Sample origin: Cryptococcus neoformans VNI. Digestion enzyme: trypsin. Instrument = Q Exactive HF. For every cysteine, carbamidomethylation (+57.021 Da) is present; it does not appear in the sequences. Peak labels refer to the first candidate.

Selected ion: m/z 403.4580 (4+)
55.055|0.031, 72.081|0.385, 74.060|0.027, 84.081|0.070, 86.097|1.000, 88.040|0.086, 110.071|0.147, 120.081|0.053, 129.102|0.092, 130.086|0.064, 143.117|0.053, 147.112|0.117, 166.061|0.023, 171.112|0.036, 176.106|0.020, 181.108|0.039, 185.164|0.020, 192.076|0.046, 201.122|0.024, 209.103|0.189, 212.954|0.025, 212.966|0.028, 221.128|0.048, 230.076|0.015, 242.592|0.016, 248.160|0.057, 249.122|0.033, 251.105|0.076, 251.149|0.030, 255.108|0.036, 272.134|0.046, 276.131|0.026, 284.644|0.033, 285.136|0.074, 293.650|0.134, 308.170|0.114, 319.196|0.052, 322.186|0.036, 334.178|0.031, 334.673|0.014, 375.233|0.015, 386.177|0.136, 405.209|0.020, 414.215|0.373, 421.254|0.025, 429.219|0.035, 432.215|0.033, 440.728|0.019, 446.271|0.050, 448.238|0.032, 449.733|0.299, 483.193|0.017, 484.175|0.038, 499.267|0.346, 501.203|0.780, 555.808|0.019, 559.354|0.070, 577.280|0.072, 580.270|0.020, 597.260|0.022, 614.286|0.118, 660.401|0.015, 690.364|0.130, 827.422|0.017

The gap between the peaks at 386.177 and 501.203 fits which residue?
The difference is 115.026, which corresponds to aspartate (D), residue mass 115.027.

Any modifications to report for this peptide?
Modifications to report: none.

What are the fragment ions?
147.112 [y1], 74.060 [y1 2+], 248.160 [y2], 319.196 [y3], 448.238 [y4], 577.280 [y5], 690.364 [y6], 827.422 [y7], 414.215 [y7 2+], 449.733 [y8 2+], 499.267 [y9 2+], 555.808 [y10 2+], 272.134 [b2], 386.177 [b3], 501.203 [b4], 251.105 [b4 2+], 614.286 [b5], 129.102 [y1-H2O], 130.086 [y1-NH3], 405.209 [y7-H2O 2+], 440.728 [y8-H2O 2+], 255.108 [b2-NH3], 483.193 [b4-H2O], 484.175 [b4-NH3], 242.592 [b4-NH3 2+], 597.260 [b5-NH3], 88.040 [a1], 143.117 [internal VA-CO], 171.112 [internal VA], 181.108 [internal AH-CO], 209.103 [internal AH], 230.076 [internal ND], 251.149 [internal HL], 308.170 [internal VAH], 322.186 [internal AHL], 421.254 [internal LVAH], 72.081 [immonium V], 84.081 [immonium K-NH3], 86.097 [immonium L/I], 110.071 [immonium H]

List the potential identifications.
DRNDLVAHLEEATK (99%)
Probably co-isolated: FTIALSR (2+, m/z 404.24): 249.122 [b2], 375.233 [y3], 446.271 [y4], 559.354 [y5], 660.401 [y6]